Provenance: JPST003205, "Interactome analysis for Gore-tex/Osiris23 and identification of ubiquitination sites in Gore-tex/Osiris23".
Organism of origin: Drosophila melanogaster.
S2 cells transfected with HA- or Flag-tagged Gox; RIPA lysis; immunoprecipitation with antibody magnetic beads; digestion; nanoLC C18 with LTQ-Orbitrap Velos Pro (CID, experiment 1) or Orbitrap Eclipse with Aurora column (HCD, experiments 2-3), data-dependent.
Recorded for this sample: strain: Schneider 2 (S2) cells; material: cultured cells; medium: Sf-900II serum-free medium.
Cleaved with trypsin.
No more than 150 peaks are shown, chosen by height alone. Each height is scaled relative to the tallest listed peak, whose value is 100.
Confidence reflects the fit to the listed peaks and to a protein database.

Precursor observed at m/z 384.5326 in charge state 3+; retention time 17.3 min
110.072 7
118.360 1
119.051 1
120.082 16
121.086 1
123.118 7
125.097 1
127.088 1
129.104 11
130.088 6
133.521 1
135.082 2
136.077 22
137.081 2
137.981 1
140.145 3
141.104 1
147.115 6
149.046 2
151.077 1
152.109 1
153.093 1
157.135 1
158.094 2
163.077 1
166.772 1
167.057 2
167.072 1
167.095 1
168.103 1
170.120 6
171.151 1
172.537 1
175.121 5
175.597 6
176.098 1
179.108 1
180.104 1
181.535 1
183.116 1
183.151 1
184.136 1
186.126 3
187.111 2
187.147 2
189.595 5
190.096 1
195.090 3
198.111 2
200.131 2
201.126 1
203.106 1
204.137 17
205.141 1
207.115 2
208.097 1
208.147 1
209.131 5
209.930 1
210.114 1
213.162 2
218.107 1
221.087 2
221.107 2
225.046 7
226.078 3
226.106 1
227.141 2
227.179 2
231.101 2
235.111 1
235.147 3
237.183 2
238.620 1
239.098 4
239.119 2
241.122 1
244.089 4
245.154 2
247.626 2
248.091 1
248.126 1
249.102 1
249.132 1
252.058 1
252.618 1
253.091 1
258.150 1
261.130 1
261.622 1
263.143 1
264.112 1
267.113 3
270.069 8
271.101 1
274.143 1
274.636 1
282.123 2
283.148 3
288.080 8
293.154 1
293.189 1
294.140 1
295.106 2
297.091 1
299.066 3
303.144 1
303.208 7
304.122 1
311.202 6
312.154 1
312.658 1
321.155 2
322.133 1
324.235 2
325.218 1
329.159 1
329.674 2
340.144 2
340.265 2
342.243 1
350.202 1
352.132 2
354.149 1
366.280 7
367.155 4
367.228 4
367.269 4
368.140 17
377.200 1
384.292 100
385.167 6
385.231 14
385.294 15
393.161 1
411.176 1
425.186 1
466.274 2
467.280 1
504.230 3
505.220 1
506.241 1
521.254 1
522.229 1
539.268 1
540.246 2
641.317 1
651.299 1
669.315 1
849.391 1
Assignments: {"147.115": "y(1)", "204.137": "y(2)", "303.208": "y(3)", "466.274": "y(4)", "258.150": "b(2)", "849.391": "b(7)", "129.104": "y(1)-H2O", "130.088": "y(1)-NH3", "187.111": "y(2)-NH3", "241.122": "b(2)-NH3", "377.200": "b(3)-H2O", "189.595": "b(3)-NH3 2+", "521.254": "b(5)-H2O", "522.229": "b(5)-NH3", "261.130": "b(5)-H2O 2+", "261.622": "b(5)-NH3 2+", "110.072": "imm(H)", "120.082": "imm(F)", "136.077": "imm(Y)", "121.086": "imm(F) M+1", "137.081": "imm(Y) M+1", "190.096": "b(3)-NH3 2+ M+1", "205.141": "y(2) M+1", "467.280": "y(4) M+1"}
Putative peptide: KEHGSFYVGK [very likely]
PTMs: none | Calculated mass: 1150.5771 Da | Precursor error: -1.0 ppm | Bond coverage: 5 of 9 | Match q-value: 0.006 | Source protein: Large ribosomal subunit protein eL33 (RpL35A, Q9VNB9) | Position in protein: 81-90 | Order not fixed by the main ion series: K1-E2, H3-F6